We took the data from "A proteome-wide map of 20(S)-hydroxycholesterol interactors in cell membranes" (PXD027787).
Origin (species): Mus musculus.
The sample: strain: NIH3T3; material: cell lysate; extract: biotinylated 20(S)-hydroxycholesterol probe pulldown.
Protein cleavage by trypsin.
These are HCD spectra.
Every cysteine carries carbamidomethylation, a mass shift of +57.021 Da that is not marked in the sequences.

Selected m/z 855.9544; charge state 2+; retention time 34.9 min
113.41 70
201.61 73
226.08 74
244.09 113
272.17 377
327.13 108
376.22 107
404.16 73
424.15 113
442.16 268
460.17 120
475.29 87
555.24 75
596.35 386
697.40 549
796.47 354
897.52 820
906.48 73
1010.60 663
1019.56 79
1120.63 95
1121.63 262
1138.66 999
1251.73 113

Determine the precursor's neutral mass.
Subtract 1.00728 from the m/z and multiply the result by 2: 1709.894 Da.

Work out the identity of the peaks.
272.17: y2+
596.35: y6+
697.40: y7+
796.47: y8+
897.52: y9+
1010.60: y10+
1138.66: y11+
1251.73: y12+
244.09: b2+
460.17: b4+
1121.63: y11-NH3+
226.08: b2-H2O+
327.13: b3-H2O+
442.16: b4-H2O+
555.24: b5-H2O+

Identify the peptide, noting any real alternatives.
ENTDIQLTVTGPGIPR (prob. 0.99)

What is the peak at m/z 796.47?
The peak at m/z 796.47 belongs to y8+, i.e. the last 8 residues (VTGPGIPR), charge 1+.

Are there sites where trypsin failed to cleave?
None.

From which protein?
CD109 antigen (Cd109, Q8R422), residues 1202 to 1217.

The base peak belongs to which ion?
The peak at m/z 1138.66 belongs to y11+, i.e. the last 11 residues (QLTVTGPGIPR), charge 1+.